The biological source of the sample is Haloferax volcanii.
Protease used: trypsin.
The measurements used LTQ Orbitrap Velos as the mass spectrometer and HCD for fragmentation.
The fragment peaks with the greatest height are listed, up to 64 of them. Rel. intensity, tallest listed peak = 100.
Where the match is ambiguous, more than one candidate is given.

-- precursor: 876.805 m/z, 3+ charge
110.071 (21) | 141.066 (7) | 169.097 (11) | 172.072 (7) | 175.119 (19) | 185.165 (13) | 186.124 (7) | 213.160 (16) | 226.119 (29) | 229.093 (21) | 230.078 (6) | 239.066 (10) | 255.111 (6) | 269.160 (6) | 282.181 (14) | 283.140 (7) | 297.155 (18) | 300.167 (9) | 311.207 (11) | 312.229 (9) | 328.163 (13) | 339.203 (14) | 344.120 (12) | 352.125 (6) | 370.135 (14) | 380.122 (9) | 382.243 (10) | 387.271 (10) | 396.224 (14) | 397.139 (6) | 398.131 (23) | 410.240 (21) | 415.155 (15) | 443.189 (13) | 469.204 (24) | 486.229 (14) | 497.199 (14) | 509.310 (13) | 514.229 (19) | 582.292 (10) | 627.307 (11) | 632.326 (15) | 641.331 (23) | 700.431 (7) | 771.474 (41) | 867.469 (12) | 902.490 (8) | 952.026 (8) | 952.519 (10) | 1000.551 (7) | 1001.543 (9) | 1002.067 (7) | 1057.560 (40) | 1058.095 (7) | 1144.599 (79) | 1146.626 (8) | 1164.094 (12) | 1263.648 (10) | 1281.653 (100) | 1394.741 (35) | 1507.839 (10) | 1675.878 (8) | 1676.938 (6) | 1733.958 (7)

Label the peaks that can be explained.
immonium H 110.07, PA internal 169.10, GN internal 172.07, y1 175.12, VL-CO internal 185.17, VL internal 213.16, AGP internal 226.12, GGN internal 229.09, DGG internal 230.08, PAL internal 282.18, AGPA internal 297.16, VLV internal 312.23, GGNV internal 328.16, GPAL internal 339.20, DGGN internal 344.12, y3 387.27, b5-H2O 397.14, b5-NH3 398.13, b5 415.16, a6 486.23, b6-NH3 497.20, b6 514.23, b7 627.31, y13-H2O(2+) 632.33, y13(2+) 641.33, y6 700.43, y7 771.47, y19(2+) 902.49, y20(2+) 952.03, y10 1000.55, y21(2+) 1001.54, y11 1057.56, y22(2+) 1058.10, y12 1144.60, y13-H2O 1263.65, y13 1281.65, y14 1394.74, y15 1507.84

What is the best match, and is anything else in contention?
ADGGNVLVVAGPALIHSGGGDALAELVR (prob. 99%)

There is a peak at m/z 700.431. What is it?
m/z: 700.431 | Ion: y6 | Description: the last 6 residues (LAELVR), charge 1+

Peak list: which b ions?
b5, b6 and b7.